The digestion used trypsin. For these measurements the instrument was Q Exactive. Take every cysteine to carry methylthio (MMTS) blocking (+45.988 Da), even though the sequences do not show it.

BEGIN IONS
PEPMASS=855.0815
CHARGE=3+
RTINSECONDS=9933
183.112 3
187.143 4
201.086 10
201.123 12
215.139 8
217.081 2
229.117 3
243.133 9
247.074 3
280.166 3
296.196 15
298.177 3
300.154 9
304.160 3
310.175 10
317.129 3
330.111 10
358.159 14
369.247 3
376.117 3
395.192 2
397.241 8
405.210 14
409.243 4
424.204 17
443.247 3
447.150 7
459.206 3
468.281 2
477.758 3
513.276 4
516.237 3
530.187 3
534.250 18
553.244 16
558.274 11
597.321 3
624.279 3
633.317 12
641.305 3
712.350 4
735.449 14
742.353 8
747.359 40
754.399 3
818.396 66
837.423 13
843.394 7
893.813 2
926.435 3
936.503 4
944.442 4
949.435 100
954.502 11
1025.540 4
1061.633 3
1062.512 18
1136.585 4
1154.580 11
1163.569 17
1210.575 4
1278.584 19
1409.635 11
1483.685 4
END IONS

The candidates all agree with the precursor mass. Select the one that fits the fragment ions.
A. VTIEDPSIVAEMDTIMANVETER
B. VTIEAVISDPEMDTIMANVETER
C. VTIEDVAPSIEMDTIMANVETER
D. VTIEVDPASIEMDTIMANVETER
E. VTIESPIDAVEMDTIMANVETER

Candidate A, VTIEDPSIVAEMDTIMANVETER.

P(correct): 99%
Peaks accounted for:
  183.112 b2-H2O
  187.143 internal-TI-CO
  201.086 internal-AE
  201.123 b2
  215.139 internal-TI
  217.081 internal-DT
  229.117 internal-VE
  243.133 internal-IE
  247.074 internal-MD
  280.166 internal-PSI-H2O
  296.196 b3-H2O
  298.177 internal-PSI
  300.154 internal-VAE
  304.160 y2
  317.129 internal-MAN
  358.159 internal-IED
  376.117 internal-EMD
  397.241 internal-PSIV
  405.210 y3
  443.247 b4
  447.150 internal-AEMD
  459.206 internal-TIED
  468.281 internal-PSIVA
  516.237 y4-H2O
  534.250 y4
  558.274 b5
  597.321 internal-PSIVAE
  633.317 y5
  742.353 b7
  747.359 y6
  818.396 y7
  837.423 b8-H2O
  936.503 b9-H2O
  949.435 y8
  954.502 b9
  1025.540 b10
  1062.512 y9
  1136.585 b11-H2O
  1154.580 b11
  1163.569 y10
  1278.584 y11
  1409.635 y12
  1483.685 b14-H2O